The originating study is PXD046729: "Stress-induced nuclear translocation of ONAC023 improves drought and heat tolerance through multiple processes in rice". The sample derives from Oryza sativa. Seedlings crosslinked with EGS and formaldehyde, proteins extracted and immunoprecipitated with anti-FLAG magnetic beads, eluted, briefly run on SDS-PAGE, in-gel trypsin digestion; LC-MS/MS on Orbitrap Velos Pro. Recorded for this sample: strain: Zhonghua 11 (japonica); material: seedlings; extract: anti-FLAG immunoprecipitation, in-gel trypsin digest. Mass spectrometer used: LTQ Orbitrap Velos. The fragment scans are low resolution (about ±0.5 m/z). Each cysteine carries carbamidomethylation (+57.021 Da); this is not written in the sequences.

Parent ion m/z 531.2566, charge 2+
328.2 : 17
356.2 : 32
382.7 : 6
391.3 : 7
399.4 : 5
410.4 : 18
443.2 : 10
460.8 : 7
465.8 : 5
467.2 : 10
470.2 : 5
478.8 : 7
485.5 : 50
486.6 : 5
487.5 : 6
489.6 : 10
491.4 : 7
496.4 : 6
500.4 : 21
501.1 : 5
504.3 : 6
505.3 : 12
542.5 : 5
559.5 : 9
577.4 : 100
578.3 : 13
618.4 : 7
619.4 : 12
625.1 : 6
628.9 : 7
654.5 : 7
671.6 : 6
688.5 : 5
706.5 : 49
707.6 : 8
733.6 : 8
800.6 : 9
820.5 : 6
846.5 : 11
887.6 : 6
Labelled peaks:
ion	m/z
y(7) 2+	410.4
y(8) 2+ +L	467.2
b(8)	887.6
y(5)-NH3	618.4
a(3)	328.2
a(4)	399.4
y(2) or b(3)	356.2
y(6) or b(7)	706.5
Rank 1: ELIAAAHT[+79.9663]R [98%]
PTMs: phosphorylation on T8
Formula: C42H73N14O16P
Share of listed intensity explained: 27%
Bond coverage: 3 of 8
Order not fixed by the main ion series: I3-T8